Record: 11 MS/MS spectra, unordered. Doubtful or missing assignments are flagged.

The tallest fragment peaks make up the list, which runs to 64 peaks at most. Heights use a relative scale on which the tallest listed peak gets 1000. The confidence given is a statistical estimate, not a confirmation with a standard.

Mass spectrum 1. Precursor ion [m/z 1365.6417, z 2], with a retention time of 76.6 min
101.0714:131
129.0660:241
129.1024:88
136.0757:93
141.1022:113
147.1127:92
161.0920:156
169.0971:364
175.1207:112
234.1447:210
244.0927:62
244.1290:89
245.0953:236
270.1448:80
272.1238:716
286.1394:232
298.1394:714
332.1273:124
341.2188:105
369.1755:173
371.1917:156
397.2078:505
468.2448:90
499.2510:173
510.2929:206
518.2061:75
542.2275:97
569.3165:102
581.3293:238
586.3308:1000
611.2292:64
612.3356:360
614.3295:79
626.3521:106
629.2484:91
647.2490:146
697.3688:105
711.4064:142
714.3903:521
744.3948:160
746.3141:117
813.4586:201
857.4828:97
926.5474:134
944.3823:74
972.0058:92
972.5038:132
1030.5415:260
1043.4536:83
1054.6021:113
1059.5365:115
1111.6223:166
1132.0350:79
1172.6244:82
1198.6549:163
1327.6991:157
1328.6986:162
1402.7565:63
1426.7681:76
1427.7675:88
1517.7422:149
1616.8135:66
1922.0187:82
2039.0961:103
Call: AVPAEPM[Oxidation]SWEVSEELSDLYAIYSK
Confidence: 0.99
Calculated mass: 2729.2782 Da
Error: -3.4 ppm
Order taken from the database: A1-E5, P6-E10, S12-E14
Annotation:
m/z 129.1024: y1-H2O
m/z 136.0757: imm(Y)
m/z 147.1127: y1
m/z 234.1447: y2
m/z 298.1394: int. PAE
m/z 332.1273: int. PM[Oxidation]S
m/z 397.2078: y3
m/z 468.2448: b5
m/z 510.2929: y4
m/z 518.2061: int. PM[Oxidation]SW
m/z 542.2275: int. PAEPM[Oxidation]
m/z 581.3293: y5
m/z 647.2490: int. PM[Oxidation]SWE
m/z 744.3948: y6
m/z 746.3141: int. PM[Oxidation]SWEV
m/z 857.4828: y7
m/z 972.5038: y8
m/z 1059.5365: y9
m/z 1132.0350: y19^2
m/z 1172.6244: y10
m/z 1517.7422: y13
m/z 1616.8135: y14

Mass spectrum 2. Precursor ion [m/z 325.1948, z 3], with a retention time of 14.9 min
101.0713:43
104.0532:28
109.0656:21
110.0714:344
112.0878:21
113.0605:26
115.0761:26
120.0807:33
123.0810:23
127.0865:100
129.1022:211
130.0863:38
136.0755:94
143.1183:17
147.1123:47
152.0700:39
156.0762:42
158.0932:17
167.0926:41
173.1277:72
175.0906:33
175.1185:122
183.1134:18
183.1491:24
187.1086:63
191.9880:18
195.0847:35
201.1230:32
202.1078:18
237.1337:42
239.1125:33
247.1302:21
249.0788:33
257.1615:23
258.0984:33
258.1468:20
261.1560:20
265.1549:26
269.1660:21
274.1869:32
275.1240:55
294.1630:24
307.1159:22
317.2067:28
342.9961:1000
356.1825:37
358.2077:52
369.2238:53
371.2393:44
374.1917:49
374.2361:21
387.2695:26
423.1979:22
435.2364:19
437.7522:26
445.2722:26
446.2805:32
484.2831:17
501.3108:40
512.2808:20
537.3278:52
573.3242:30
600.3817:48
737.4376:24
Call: VHHVNLVR
Confidence: 0.99
Calculated mass: 972.5617 Da
Error: +0.9 ppm
Order taken from the database: none
Annotation:
m/z 110.0714: imm(H)
m/z 112.0878: imm(R-NH3)
m/z 158.0932: y1-NH3
m/z 175.1185: y1
m/z 237.1337: b2
m/z 257.1615: y2-NH3
m/z 274.1869: y2
m/z 356.1825: b3-H2O
m/z 369.2238: y6^2
m/z 374.1917: b3
m/z 387.2695: y3
m/z 437.7522: y7^2
m/z 484.2831: y4-NH3
m/z 501.3108: y4
m/z 600.3817: y5
m/z 737.4376: y6

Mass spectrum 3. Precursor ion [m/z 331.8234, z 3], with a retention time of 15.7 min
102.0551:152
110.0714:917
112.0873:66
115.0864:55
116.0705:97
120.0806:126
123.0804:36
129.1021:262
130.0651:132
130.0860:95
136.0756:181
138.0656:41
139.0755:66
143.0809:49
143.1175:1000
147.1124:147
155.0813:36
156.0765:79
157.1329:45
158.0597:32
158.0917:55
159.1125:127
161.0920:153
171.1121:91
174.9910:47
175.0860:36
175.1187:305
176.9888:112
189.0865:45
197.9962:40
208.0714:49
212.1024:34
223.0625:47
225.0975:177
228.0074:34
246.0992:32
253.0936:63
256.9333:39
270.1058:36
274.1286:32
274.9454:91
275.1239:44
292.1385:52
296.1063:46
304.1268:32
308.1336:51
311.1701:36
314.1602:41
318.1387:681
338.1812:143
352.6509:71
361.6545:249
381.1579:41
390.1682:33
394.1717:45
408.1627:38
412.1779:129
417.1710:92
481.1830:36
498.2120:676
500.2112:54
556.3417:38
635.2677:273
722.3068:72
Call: GLTSHC[Carbamidomethyl]YR
Confidence: 0.99
Calculated mass: 992.4498 Da
Error: -1.4 ppm
Order taken from the database: G1-L2
Annotation:
m/z 110.0714: imm(H)
m/z 112.0873: imm(R-NH3)
m/z 136.0756: imm(Y)
m/z 143.1175: a2
m/z 158.0917: y1-NH3
m/z 161.0920: int. TS-CO
m/z 171.1121: b2
m/z 175.1187: y1
m/z 189.0865: int. TS
m/z 225.0975: int. SH
m/z 318.1387: y4^2
m/z 338.1812: y2
m/z 352.6509: y5-H2O^2
m/z 361.6545: y5^2
m/z 412.1779: y6^2
m/z 481.1830: y3-NH3
m/z 498.2120: y3
m/z 635.2677: y4
m/z 722.3068: y5

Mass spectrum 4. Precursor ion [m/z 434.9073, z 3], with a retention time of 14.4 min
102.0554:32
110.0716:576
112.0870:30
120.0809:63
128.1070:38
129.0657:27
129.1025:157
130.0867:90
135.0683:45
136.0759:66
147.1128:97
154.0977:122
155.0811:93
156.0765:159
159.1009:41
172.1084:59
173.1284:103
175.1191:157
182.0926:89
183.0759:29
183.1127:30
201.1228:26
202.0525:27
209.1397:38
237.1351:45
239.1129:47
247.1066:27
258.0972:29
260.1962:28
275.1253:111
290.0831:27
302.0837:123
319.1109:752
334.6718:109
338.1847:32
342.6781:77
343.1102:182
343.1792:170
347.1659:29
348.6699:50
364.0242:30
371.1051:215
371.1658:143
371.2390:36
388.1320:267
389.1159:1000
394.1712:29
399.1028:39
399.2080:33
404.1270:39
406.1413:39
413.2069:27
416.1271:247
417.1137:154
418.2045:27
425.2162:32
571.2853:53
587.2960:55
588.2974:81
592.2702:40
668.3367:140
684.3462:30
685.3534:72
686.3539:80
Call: VTHVHNHAFIK
Confidence: 0.99
Calculated mass: 1301.6993 Da
Error: +0.6 ppm
Order taken from the database: V1-T2, V4-H7, A8-F9
Annotation:
m/z 110.0716: imm(H)
m/z 120.0809: imm(F)
m/z 129.1025: y1-H2O
m/z 130.0867: y1-NH3
m/z 147.1128: y1
m/z 173.1284: a2
m/z 183.1127: b2-H2O
m/z 201.1228: b2
m/z 260.1962: y2
m/z 338.1847: b3
m/z 413.2069: b7^2
m/z 425.2162: y7-NH3^2

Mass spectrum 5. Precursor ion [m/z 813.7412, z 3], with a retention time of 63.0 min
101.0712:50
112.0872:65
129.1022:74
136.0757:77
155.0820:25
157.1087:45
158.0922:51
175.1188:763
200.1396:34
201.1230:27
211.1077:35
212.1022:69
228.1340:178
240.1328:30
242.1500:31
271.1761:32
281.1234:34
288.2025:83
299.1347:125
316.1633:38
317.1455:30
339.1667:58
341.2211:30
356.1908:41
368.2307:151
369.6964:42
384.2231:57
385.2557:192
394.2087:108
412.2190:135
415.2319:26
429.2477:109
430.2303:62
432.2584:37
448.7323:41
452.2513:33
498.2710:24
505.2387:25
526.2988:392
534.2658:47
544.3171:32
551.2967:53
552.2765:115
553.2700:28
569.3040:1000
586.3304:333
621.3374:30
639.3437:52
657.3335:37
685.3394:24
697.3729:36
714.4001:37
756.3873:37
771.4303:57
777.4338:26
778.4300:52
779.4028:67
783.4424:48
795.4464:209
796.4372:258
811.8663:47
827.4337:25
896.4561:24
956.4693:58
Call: unidentified

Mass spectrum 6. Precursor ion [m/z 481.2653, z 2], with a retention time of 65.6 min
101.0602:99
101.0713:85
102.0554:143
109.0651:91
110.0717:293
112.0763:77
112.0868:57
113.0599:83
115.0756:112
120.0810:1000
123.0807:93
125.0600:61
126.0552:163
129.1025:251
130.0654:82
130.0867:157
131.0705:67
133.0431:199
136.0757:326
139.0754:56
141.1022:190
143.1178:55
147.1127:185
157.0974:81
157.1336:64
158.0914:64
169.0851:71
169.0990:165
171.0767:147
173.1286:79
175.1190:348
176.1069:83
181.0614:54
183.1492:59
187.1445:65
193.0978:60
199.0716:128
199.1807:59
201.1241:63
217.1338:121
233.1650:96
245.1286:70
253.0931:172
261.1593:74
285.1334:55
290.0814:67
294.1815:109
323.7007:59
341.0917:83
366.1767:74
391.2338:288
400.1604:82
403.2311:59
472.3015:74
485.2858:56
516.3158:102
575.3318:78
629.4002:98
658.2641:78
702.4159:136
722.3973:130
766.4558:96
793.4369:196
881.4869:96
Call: APAFTWIR
Confidence: 0.99
Calculated mass: 960.5181 Da
Error: -2.2 ppm
Order taken from the database: A1-P2, T5-I7
Annotation:
m/z 112.0868: imm(R-NH3)
m/z 120.0810: imm(F)
m/z 141.1022: a2
m/z 158.0914: y1-NH3
m/z 169.0990: b2
m/z 175.1190: y1
m/z 575.3318: y4
m/z 722.3973: y5
m/z 793.4369: y6

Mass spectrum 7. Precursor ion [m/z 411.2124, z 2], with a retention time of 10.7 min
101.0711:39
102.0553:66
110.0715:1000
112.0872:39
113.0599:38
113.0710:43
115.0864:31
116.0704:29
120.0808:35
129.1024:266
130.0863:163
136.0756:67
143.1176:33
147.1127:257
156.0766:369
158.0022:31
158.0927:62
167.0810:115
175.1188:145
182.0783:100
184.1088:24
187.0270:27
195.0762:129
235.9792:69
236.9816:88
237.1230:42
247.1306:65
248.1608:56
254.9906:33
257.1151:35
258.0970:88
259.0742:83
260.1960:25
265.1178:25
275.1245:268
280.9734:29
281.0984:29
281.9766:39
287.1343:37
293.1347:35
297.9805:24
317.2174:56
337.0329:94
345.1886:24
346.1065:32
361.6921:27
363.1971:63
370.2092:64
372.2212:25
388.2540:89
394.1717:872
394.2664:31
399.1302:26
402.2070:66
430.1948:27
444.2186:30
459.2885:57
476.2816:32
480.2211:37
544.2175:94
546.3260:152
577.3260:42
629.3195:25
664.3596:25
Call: QM[Oxidation]SAAGIK
Confidence: 0.99
Calculated mass: 820.4113 Da
Error: -1.3 ppm
Order taken from the database: Q1-M2
Annotation:
m/z 101.0711: a1
m/z 129.1024: y1-H2O
m/z 130.0863: y1-NH3
m/z 147.1127: y1
m/z 259.0742: b2-NH3
m/z 260.1960: y2
m/z 317.2174: y3
m/z 346.1065: b3-NH3
m/z 388.2540: y4
m/z 402.2070: parent-H2O^2
m/z 459.2885: y5
m/z 544.2175: b6-H2O
m/z 546.3260: y6

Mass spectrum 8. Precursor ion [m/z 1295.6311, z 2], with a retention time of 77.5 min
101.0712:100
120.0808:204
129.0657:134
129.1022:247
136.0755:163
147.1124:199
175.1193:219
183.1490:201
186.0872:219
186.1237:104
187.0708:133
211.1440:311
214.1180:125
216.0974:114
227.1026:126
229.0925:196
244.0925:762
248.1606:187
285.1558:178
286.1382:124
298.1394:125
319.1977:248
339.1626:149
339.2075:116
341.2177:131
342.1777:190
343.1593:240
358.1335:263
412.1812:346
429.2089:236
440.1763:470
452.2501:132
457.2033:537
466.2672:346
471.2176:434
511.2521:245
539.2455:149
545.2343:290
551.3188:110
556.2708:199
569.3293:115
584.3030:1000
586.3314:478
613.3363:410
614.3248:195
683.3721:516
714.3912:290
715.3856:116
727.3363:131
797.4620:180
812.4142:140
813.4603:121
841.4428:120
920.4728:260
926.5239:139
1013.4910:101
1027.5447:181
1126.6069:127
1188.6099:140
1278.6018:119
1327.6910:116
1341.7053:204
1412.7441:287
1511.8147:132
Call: GDANVVEC[Carbamidomethyl]SFVASQVTELAFFATK
Confidence: 0.99
Calculated mass: 2589.2421 Da
Error: +2.1 ppm
Order taken from the database: G1-A3, E7-F10, S13-Q14, T16-E17, L18-A19
Annotation:
m/z 101.0712: imm(Q)
m/z 120.0808: imm(F)
m/z 129.1022: y1-H2O
m/z 147.1124: y1
m/z 216.0974: a3
m/z 244.0925: b3
m/z 248.1606: y2
m/z 285.1558: int. ANV
m/z 319.1977: y3
m/z 358.1335: b4
m/z 429.2089: a5
m/z 440.1763: b5-NH3
m/z 457.2033: b5
m/z 466.2672: y4
m/z 539.2455: b6-NH3
m/z 556.2708: b6
m/z 613.3363: y5
m/z 797.4620: y7
m/z 1027.5447: y9
m/z 1126.6069: y10
m/z 1341.7053: y12
m/z 1412.7441: y13
m/z 1511.8147: y14

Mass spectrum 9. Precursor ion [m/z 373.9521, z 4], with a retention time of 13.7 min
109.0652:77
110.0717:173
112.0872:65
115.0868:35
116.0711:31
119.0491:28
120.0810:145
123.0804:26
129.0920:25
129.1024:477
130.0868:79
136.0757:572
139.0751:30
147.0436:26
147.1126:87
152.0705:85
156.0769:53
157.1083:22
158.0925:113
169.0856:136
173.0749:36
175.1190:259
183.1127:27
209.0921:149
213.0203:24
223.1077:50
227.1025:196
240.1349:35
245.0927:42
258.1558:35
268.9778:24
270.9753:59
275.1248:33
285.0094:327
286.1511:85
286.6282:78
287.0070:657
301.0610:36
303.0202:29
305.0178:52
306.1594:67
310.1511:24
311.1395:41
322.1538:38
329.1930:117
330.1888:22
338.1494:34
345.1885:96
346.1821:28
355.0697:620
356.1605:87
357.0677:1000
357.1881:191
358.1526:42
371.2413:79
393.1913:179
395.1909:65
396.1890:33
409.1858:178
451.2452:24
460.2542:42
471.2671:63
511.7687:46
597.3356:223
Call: REAPQGEKPEPVR
Confidence: 0.90
Calculated mass: 1491.7794 Da
Error: -0.1 ppm
Order taken from the database: R1-E2, P4-K8, P9-E10, P11-V12
Annotation:
m/z 112.0872: imm(R-NH3)
m/z 157.1083: y1-H2O
m/z 158.0925: y1-NH3
m/z 175.1190: y1
m/z 258.1558: a2
m/z 286.1511: b2
m/z 329.1930: a3
m/z 357.1881: b3
m/z 371.2413: y3
m/z 511.7687: y9-NH3^2
m/z 597.3356: y5

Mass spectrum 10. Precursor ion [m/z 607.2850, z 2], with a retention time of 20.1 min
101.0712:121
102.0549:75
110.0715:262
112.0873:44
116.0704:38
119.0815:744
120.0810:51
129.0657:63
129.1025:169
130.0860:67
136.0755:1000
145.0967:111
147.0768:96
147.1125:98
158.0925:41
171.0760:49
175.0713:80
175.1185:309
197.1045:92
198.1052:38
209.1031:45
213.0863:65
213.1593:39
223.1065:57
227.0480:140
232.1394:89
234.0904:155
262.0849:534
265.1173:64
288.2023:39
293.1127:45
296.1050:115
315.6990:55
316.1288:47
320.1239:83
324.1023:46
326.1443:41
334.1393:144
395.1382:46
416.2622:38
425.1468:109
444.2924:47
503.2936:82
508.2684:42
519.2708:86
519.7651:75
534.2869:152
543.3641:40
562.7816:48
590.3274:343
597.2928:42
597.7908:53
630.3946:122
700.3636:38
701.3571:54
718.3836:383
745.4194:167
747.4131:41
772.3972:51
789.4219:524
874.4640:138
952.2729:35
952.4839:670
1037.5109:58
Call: TC[Carbamidomethyl]YAQSSQIR
Confidence: 0.99
Calculated mass: 1212.5557 Da
Error: -0.2 ppm
Order taken from the database: T1-C2
Annotation:
m/z 101.0712: imm(Q)
m/z 112.0873: imm(R-NH3)
m/z 136.0755: imm(Y)
m/z 147.0768: int. SS-CO
m/z 158.0925: y1-NH3
m/z 175.0713: int. SS
m/z 175.1185: y1
m/z 234.0904: a2
m/z 262.0849: b2
m/z 288.2023: y2
m/z 296.1050: int. C[Carbamidomethyl]Y-CO
m/z 324.1023: int. C[Carbamidomethyl]Y
m/z 395.1382: int. C[Carbamidomethyl]YA
m/z 416.2622: y3
m/z 425.1468: b3
m/z 503.2936: y4
m/z 590.3274: y5
m/z 701.3571: y6-NH3
m/z 718.3836: y6
m/z 772.3972: y7-NH3
m/z 789.4219: y7
m/z 952.4839: y8

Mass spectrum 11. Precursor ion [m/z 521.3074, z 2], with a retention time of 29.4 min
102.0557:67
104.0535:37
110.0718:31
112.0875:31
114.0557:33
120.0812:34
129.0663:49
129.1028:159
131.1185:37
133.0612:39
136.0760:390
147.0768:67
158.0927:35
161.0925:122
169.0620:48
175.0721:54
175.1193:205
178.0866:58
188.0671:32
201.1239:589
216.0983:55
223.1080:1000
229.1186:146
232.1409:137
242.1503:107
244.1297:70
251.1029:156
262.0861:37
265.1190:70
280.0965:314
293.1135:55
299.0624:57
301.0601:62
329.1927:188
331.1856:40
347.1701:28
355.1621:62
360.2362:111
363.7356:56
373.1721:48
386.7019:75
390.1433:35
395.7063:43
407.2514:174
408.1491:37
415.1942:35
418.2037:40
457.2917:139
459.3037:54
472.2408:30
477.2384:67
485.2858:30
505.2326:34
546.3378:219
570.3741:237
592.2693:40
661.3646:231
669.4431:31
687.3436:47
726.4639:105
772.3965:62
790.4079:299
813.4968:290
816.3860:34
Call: DISGVIKPGR
Confidence: 0.99
Calculated mass: 1040.5978 Da
Error: +2.3 ppm
Order taken from the database: D1-I2
Annotation:
m/z 112.0875: imm(R-NH3)
m/z 158.0927: y1-NH3
m/z 175.1193: y1
m/z 201.1239: a2
m/z 229.1186: b2
m/z 232.1409: y2
m/z 244.1297: int. SGV
m/z 329.1927: y3
m/z 355.1621: b4-H2O
m/z 363.7356: y7^2
m/z 373.1721: b4
m/z 407.2514: y8^2
m/z 457.2917: y4
m/z 472.2408: b5
m/z 570.3741: y5
m/z 669.4431: y6
m/z 726.4639: y7
m/z 813.4968: y8

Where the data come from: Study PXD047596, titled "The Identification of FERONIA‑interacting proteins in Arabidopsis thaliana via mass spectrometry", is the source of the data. The sample was obtained from Arabidopsis thaliana. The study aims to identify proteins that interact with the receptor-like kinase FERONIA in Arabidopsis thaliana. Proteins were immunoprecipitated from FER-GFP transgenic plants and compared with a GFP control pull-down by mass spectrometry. Immunoprecipitated proteins on beads denatured in GdmCl, filter-aided trypsin digestion, C18 StageTip desalting; nanoLC C18 90 min gradient, Orbitrap data-dependent top-20 HCD MS/MS. Proteolysis: trypsin. MS2 spectra: HCD, acquired on Q Exactive HF-X.